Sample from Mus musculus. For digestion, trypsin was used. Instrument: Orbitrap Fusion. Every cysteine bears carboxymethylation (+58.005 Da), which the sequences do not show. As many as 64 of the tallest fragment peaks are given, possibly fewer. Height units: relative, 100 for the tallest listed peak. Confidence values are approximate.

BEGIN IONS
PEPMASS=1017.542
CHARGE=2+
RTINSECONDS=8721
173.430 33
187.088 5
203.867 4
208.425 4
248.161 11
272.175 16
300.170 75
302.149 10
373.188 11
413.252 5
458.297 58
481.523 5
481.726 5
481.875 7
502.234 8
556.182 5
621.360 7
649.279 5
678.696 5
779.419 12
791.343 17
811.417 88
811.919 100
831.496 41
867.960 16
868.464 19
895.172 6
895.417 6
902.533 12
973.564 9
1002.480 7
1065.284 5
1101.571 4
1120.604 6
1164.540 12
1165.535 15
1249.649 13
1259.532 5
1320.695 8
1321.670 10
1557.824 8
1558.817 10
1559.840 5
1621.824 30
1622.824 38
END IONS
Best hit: LWIPGFAEM[Oxidation]AAPLYPLTK (0.99)
PTMs: oxidation on M9
Share of listed intensity explained: 77%
Bonds covered: 11 of 17
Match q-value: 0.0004
Neutral mass: 2033.069 Da
Order taken from the database: L1-W2, P4-F6, P12-L13, P15-L16, T17-K18
Identified fragments: y2 248.161 | a2 272.175 | b2 300.170 | int PGF 302.149 | int PGFA 373.188 | b3 413.252 | y4 458.297 | y5 621.360 | y15-CH4SO++ 779.419 | y15++ 811.417 | y15++ isotope 811.919 | y7 831.496 | y16++ 867.960 | y16++ isotope 868.464 | y8 902.533 | y9 973.564 | y10 1120.604 | y11 1249.649 | y12 1320.695 | y15-CH4SO 1557.824 | y15-CH4SO isotope 1558.817 | y15 1621.824 | y15 isotope 1622.824